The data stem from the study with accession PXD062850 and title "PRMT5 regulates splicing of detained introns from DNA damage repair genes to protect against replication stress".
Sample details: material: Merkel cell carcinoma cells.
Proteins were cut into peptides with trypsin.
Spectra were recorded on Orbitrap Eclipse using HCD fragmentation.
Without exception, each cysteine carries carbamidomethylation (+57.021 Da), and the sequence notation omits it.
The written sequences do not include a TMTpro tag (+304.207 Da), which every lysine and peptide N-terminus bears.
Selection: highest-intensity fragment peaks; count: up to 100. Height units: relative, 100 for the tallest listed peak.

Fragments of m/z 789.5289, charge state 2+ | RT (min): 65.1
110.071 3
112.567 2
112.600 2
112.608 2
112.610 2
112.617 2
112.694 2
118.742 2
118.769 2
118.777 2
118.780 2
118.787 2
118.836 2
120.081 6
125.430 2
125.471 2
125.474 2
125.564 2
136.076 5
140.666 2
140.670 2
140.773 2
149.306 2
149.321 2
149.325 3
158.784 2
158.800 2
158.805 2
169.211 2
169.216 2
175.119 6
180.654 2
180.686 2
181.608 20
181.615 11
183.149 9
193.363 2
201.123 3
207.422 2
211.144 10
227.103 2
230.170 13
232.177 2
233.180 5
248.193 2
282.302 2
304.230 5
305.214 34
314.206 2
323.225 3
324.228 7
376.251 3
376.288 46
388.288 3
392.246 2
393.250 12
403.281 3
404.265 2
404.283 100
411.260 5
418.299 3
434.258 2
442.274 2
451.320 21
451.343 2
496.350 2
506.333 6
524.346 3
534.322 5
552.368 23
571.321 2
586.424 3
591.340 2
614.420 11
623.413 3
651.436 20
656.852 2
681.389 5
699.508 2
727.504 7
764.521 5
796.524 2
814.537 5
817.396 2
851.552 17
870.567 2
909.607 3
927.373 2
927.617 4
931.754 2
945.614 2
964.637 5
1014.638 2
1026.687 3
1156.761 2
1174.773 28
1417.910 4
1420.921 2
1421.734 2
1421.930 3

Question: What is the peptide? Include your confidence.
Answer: VPLISIVTK [confident, 99%]

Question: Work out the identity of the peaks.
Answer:
b1: 404.283
a1: 376.288
tag ion: 305.214
y8: 1174.773
y2: 552.368
y1: 451.320
y3: 651.436
y5: 851.552
b3: 614.420
internal PL: 211.144
internal PL-CO: 183.149
b4: 727.504
internal PLI: 324.228
y6: 964.637
y4: 764.521
b5: 814.537
internal PLIS: 411.260
b6: 927.617
a3: 586.424
b6-H2O: 909.607
b7: 1026.687
internal PLISI: 524.346
internal IS: 201.123
internal PLISIV: 623.413
b5-H2O: 796.524
y8-H2O: 1156.761
a4: 699.508
internal LIS: 314.206

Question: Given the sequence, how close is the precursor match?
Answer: The mass error is +1.2 ppm, as the calculated m/z is 789.5279.